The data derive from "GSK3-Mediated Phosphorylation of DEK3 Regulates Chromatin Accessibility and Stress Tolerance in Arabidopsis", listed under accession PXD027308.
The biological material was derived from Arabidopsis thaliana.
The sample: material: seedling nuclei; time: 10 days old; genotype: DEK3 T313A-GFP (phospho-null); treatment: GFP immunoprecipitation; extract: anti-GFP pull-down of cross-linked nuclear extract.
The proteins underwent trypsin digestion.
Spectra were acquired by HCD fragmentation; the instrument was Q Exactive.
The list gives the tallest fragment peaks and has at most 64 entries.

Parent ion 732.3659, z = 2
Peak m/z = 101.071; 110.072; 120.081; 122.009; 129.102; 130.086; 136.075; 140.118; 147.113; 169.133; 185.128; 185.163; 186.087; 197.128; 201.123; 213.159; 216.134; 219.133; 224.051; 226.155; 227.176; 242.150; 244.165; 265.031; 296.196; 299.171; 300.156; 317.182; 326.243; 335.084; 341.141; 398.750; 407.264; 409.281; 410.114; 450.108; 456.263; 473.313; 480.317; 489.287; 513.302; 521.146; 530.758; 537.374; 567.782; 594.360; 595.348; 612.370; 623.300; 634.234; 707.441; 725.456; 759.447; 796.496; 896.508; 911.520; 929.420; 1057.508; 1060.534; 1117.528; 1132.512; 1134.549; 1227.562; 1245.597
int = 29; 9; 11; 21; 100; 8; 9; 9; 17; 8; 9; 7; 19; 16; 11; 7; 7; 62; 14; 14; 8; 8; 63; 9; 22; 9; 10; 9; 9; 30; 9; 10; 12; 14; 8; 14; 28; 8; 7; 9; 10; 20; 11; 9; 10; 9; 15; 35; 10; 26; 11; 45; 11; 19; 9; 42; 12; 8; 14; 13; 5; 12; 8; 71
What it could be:
1) TSKPVVIADC[+45.9877]GQIS (confidence 0.90)
Protein: Peptidyl-prolyl cis-trans isomerase CYP19-1 (CYP19-1, Q38900)
Position in protein: 160-173
Ions assigned:
101.071	immonium Q
169.133	internal-PV-CO
185.128	internal-IA
185.163	internal-VI-CO
186.087	internal-GQ
197.128	internal-PV
201.123	y2-H2O
213.159	internal-VI
216.134	internal-SK
219.133	y2
226.155	internal-KP
242.150	internal-QI
265.031	internal-DC[+45.9877]
296.196	internal-PVV
299.171	b3-H2O
300.156	b3-NH3
317.182	b3
335.084	internal-C[+45.9877]GQ
398.750	b8²⁺
409.281	internal-PVVI
450.108	internal-DC[+45.9877]GQ
456.263	b9²⁺
480.317	internal-PVVIA
513.302	b5
530.758	b10²⁺
594.360	b6-H2O
595.348	b6-NH3
612.370	b6
623.300	b12²⁺
707.441	b7-H2O
725.456	b7
796.496	b8
911.520	b9
1117.528	b11
1245.597	b12